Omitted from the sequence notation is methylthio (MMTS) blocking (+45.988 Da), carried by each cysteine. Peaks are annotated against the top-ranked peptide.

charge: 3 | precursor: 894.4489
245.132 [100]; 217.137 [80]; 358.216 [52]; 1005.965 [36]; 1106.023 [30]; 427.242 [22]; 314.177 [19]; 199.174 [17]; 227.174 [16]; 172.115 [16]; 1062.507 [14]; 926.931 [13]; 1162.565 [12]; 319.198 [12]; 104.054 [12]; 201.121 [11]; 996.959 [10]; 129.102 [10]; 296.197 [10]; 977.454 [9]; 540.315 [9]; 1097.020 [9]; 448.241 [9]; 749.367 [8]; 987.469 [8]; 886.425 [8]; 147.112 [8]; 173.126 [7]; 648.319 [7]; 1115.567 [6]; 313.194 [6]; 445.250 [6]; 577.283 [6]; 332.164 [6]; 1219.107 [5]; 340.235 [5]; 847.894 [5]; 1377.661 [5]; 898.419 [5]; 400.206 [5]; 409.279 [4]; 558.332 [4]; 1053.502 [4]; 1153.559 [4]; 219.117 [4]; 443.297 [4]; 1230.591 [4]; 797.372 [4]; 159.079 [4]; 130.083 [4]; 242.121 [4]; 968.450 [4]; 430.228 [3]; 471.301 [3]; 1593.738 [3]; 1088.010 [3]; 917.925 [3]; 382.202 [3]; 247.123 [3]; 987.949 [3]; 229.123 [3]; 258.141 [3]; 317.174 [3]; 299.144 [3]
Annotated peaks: 147.11 (y1) | 319.20 (y3) | 448.24 (y4) | 577.28 (y5) | 648.32 (y6) | 749.37 (y7) | 886.43 (y8) | 987.47 (y9) | 1115.57 (y10) | 1230.59 (y11) | 1377.66 (y12) | 1593.74 (y14) | 797.37 (y14 2+) | 847.89 (y15 2+) | 898.42 (y16 2+) | 926.93 (y17 2+) | 977.45 (y18 2+) | 1005.97 (y19 2+) | 1062.51 (y20 2+) | 1106.02 (y21 2+) | 1162.57 (y22 2+) | 1219.11 (y23 2+) | 245.13 (b2) | 358.22 (b3) | 471.30 (b4) | 558.33 (b5) | 129.10 (y1-H2O) | 201.12 (y2-NH3) | 430.23 (y4-H2O) | 917.93 (y17-H2O 2+) | 968.45 (y18-H2O 2+) | 996.96 (y19-H2O 2+) | 1053.50 (y20-H2O 2+) | 1097.02 (y21-H2O 2+) | 1153.56 (y22-H2O 2+) | 217.14 (a2) | 227.17 (internal LL) | 104.05 (imm(M))
Best hit: MLLLSLGTGTTSEFDKTHTAEETAK
Match confidence: 99%
Mods: none
Formula: C115H189N29O42S
Calculated mass: 2680.3266 Da
Bond coverage: 21 of 24
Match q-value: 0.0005
Order not shown by the fragments: M1-L2, S12-E13, T23-A24

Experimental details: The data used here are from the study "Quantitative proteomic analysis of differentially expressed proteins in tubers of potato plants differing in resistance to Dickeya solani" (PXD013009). Organism of origin: Solanum tuberosum. Conditions of this sample: material: tuber tissue. The proteins were cleaved with trypsin. Tandem mass spectra were obtained on Q Exactive.